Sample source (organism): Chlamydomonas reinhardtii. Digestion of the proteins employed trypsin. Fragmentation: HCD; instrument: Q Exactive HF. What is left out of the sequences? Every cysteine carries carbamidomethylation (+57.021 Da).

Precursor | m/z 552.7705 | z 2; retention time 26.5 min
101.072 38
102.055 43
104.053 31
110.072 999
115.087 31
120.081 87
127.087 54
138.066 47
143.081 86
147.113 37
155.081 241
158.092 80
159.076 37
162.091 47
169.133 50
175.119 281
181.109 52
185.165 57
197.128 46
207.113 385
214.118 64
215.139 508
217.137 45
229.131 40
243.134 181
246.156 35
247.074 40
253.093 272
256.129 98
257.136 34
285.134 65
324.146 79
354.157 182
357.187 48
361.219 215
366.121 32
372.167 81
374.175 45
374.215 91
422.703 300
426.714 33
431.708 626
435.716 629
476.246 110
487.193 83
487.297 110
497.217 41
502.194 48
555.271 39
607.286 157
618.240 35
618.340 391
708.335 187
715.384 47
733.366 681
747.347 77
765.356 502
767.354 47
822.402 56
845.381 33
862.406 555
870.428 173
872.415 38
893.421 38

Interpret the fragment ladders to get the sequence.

Charge 2+ and m/z 552.7705 put the neutral mass of the precursor at 1103.526 Da.

In the y series, reading runs from the C-terminus and begins at water plus a proton (19.018):
y1 175.119: +156.101 = R
y2 246.156: +71.037 = A
y3 374.215: +128.059 = Q
y4 487.297: +113.082 = L/I
y5 618.340: +131.043 = M
y6 733.366: +115.026 = D
y7 870.428: +137.062 = H
The whole peptide (MH+) lies 234.11 above the last y ion, matching tentatively A + Y, or F + S, or H + P, order unknown

b-ion ladder, read starting at the N-terminus, from a single proton (1.007):
b 372.167: +371.160 = an unresolved gap
b 487.193: +115.026 = D
b 618.240: +131.047 = M

These singly charged ions give only part of the sequence: {234.11}HDMLQAR. Any L could be I.

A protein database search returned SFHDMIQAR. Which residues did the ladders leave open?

SF weighs 234.100, for the gap of 234.11.
Calculated mass 1103.518 Da; observed 1103.526 Da.

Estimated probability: 90%
Annotated peaks: 101.072 Q immonium | 104.053 M immonium | 110.072 H immonium | 120.081 F immonium | 158.092 y(1)-NH3 | 175.119 y(1) | 207.113 a(2) | 229.131 y(2)-NH3 | 246.156 y(2) | 247.074 int(DM) | 253.093 int(HD) | 285.134 int(FH) | 354.157 b(3)-H2O | 357.187 y(3)-NH3 | 372.167 b(3) | 374.215 y(3) | 426.714 y(7)-H2O^2 | 435.716 y(7)^2 | 487.193 b(4) | 487.297 y(4) | 497.217 int(HDMI) | 618.240 b(5) | 618.340 y(5) | 733.366 y(6) | 870.428 y(7)